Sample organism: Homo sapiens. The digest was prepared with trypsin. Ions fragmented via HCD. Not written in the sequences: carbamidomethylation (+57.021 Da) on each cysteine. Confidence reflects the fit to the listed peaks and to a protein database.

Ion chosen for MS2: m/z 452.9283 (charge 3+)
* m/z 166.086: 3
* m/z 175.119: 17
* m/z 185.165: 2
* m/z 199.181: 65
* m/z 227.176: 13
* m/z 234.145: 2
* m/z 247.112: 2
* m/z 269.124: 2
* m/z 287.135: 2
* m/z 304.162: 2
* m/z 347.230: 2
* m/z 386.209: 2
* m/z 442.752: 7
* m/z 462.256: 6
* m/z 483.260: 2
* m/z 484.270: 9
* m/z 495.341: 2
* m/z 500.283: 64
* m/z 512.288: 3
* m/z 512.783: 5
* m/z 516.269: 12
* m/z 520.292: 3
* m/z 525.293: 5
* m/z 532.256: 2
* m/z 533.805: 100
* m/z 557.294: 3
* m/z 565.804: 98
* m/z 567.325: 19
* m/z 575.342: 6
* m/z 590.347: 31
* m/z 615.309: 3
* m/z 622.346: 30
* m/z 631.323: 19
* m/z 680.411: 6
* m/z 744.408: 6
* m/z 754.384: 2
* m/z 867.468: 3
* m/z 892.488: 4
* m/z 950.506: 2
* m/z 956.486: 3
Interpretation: LIVM[Oxidation]LRDPVER
Assignment confidence: confident, 99%
Modified residues: oxidation on M4
Molecular formula: C59H105N17O17S
Mass error: +2.6 ppm
Explained intensity: 82%
Backbone bonds with an ion: 9 of 10
Species: Homo sapiens
Observed mass: 1355.763 Da
Residues whose order the peaks leave open: P8-V9
Matched peaks:
  175.119 y1
  304.162 y2
  500.283 y4
  615.309 y5
  386.209 y6^2
  442.752 y7^2
  516.269 y8^2
  565.804 y9^2
  622.346 y10^2
  227.176 b2
  287.135 y2-NH3
  483.260 y4-NH3
  754.384 y6-NH3
  867.468 y7-NH3
  484.270 y8-CH4SO^2
  533.805 y9-CH4SO^2
  557.294 y9-NH3^2
  590.347 y10-CH4SO^2
  199.181 a2
  247.112 int. VM[Oxidation]
  532.256 int. M[Oxidation]LRD